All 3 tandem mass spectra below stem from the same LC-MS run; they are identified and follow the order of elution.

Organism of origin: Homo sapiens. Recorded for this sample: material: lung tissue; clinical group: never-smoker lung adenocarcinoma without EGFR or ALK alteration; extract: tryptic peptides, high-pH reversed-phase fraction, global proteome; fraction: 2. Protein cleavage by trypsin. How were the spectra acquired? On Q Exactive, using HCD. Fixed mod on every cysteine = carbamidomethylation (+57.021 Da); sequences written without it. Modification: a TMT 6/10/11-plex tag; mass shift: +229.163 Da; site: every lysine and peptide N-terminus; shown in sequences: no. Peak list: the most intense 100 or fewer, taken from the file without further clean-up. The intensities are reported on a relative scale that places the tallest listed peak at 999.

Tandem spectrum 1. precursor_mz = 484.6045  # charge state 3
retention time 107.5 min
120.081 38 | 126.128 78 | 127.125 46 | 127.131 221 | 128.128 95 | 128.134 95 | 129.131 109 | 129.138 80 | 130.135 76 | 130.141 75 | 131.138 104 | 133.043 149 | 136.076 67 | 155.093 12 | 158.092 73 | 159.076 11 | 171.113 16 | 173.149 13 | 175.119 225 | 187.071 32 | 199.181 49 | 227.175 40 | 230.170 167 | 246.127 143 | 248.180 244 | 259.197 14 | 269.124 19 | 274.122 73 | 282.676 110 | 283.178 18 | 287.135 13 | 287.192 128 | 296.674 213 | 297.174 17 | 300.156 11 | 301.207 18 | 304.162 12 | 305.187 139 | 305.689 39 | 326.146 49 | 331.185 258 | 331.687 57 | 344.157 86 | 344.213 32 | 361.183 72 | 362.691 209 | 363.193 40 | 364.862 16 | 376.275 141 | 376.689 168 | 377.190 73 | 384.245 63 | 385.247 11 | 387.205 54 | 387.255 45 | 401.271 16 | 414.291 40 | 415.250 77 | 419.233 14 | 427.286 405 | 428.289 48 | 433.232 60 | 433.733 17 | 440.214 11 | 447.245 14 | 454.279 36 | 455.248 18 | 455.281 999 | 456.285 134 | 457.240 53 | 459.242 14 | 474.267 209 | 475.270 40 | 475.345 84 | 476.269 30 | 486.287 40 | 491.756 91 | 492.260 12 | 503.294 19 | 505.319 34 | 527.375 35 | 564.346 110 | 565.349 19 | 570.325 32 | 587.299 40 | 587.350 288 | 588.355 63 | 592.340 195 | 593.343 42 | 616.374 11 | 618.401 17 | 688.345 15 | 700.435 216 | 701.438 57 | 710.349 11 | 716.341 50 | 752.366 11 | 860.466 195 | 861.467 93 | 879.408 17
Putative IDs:
* GPAHCLLLGER: high, 99%
Mods: only the fixed ones
Formula: C60[13C]4H107N18[15N]O17S
Neutral mass: 1450.792 Da
Explained peaks: 455.281 [b3], 427.286 [a3], 587.350 [y5], 175.119 [y1], 127.131 [tag reporter], 700.435 [y6], 296.674 [b4^2+], 474.267 [y4], 592.340 [b4], 860.466 [y7], 376.689 [b5^2+], 230.170 [whole tag], 133.043 [imm(C(cam))], 246.127 [internal-CL-28], 456.285 [b3 isotope], 287.192 [b1], 564.346 [a4], 129.131 [tag reporter], 131.138 [tag reporter], 128.128 [tag reporter], 128.134 [tag reporter], 861.467 [y7 isotope], 344.157 [y3-17], 129.138 [tag reporter], 126.128 [tag reporter], 130.135 [tag reporter], 130.141 [tag reporter], 158.092 [y1-17], 274.122 [internal-CL], 377.190 [b5^2+ isotope], 361.183 [y3], 588.355 [y5 isotope], 384.245 [b2], 433.232 [b6^2+], 701.438 [y6 isotope], 387.205 [internal-CLL], 457.240 [y4-17], 199.181 [internal-LL-28], 428.289 [a3 isotope], 127.125 [tag reporter], 593.343 [b4 isotope], 475.270 [y4 isotope], 227.175 [internal-LL], 187.071 [internal-GE], 570.325 [y5-17], 565.349 [a4 isotope], 433.733 [b6^2+ isotope], 297.174 [b4^2+ isotope], 171.113 [internal-LG], 259.197 [a1], 287.135 [y2-17], 304.162 [y2], 159.076 [internal-GE-28], 300.156 [internal-LGE], 752.366 [b5], 385.247 [b2 isotope]

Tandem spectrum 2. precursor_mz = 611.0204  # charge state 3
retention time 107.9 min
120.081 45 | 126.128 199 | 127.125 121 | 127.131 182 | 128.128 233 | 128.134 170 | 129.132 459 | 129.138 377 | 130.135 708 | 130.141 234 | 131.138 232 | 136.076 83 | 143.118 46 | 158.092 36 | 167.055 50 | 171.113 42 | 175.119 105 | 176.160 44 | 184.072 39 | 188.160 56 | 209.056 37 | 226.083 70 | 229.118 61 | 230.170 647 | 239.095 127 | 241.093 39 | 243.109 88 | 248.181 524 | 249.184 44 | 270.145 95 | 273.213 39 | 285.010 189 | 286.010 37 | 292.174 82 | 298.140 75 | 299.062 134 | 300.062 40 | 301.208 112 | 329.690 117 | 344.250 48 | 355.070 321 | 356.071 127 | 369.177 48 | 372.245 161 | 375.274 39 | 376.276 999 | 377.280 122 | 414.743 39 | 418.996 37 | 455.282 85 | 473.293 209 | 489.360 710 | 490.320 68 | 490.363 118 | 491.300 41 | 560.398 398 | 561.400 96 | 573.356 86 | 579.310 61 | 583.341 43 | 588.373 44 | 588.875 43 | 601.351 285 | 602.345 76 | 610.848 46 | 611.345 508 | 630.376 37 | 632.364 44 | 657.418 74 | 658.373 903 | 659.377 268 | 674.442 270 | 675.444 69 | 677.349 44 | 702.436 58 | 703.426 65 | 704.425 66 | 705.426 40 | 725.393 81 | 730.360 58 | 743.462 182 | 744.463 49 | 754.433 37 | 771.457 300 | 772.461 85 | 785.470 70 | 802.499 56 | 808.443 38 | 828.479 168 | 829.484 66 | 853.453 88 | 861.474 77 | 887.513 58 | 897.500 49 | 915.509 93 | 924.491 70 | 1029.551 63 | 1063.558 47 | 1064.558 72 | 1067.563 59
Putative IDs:
* AATQGLGSNQNALK: high, 99%
Mods: only the fixed ones
Formula: C72[13C]8H137N21[15N]2O25
Neutral mass: 1830.039 Da
Explained peaks: 376.276 [y1], 658.373 [b5], 489.360 [y2], 130.135 [tag reporter], 230.170 [whole tag], 129.132 [tag reporter], 560.398 [y3], 129.138 [tag reporter], 771.457 [b6], 601.351 [b4], 674.442 [y4], 659.377 [b5 isotope], 130.141 [tag reporter], 128.128 [tag reporter], 131.138 [tag reporter], 473.293 [b3], 126.128 [tag reporter], 127.131 [tag reporter], 743.462 [a6], 128.134 [tag reporter], 828.479 [b7], 372.245 [b2], 377.280 [y1 isotope], 127.125 [tag reporter], 490.363 [y2 isotope], 301.208 [b1], 561.400 [y3 isotope], 915.509 [b8], 243.109 [internal-NQ], 573.356 [a4], 772.461 [b6 isotope], 455.282 [b3-18], 657.418 [y4-17], 785.470 [y5-17], 675.444 [y4 isotope], 829.484 [b7 isotope], 1029.551 [b9], 887.513 [a8], 802.499 [y5], 744.463 [a6 isotope], 897.500 [b8-18], 344.250 [a2], 143.118 [internal-GL-28], 583.341 [b4-18], 171.113 [internal-GL], 273.213 [a1], 630.376 [a5], 754.433 [b6-17]

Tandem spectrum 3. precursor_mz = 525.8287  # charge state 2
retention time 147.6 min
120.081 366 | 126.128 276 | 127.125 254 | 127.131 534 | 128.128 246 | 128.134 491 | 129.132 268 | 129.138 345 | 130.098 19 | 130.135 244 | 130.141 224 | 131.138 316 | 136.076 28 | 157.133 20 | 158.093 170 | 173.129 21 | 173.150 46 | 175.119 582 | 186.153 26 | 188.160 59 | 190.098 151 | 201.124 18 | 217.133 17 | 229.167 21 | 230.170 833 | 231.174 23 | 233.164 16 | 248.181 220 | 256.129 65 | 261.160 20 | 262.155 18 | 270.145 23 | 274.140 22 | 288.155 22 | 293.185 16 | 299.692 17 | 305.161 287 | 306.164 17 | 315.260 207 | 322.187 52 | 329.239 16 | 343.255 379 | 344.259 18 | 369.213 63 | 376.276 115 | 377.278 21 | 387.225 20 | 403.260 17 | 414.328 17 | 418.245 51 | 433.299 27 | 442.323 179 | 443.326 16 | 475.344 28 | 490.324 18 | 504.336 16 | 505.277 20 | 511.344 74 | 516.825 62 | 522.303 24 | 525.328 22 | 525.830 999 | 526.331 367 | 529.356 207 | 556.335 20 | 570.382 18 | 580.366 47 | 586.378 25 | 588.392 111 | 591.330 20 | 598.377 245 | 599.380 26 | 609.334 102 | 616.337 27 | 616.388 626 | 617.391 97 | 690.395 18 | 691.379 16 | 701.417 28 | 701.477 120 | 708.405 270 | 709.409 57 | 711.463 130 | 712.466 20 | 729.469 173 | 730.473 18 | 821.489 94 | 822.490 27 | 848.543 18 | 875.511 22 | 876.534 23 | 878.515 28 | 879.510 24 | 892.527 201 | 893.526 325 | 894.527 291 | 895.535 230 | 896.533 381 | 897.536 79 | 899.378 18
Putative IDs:
* IVSSIFR: high, 99%
Mods: only the fixed ones
Formula: C46[13C]4H84N11[15N]O12
Neutral mass: 1049.643 Da
Explained peaks: 525.830 [precursor^2+], 230.170 [whole tag], 616.388 [b4], 175.119 [y1], 127.131 [tag reporter], 128.134 [tag reporter], 343.255 [b1], 526.331 [precursor^2+ isotope], 120.081 [imm(F)], 129.138 [tag reporter], 131.138 [tag reporter], 305.161 [y2-17], 126.128 [tag reporter], 708.405 [y6], 129.132 [tag reporter], 127.125 [tag reporter], 128.128 [tag reporter], 598.377 [b4-18], 130.135 [tag reporter], 130.141 [tag reporter], 529.356 [b3], 315.260 [a1], 442.323 [b2], 729.469 [b5], 158.093 [y1-17], 711.463 [b5-18], 701.477 [a5], 588.392 [a4], 609.334 [y5], 617.391 [b4 isotope], 511.344 [b3-18], 256.129 [internal-VSS-18], 516.825 [precursor-18^2+], 709.409 [y6 isotope], 322.187 [y2], 418.245 [y3-17], 599.380 [b4-18 isotope], 522.303 [y4], 231.174 [whole tag isotope], 270.145 [internal-SSI-18], 876.534 [b6], 288.155 [internal-SSI], 274.140 [internal-VSS], 173.129 [internal-SI-28], 387.225 [internal-VSSI], 712.466 [b5-18 isotope], 261.160 [internal-IF], 591.330 [y5-18], 505.277 [y4-17], 201.124 [internal-SI], 690.395 [y6-18], 344.259 [b1 isotope], 848.543 [a6], 730.473 [b5 isotope], 306.164 [y2-17 isotope], 414.328 [a2], 443.326 [b2 isotope], 233.164 [internal-IF-28], 691.379 [y6-17]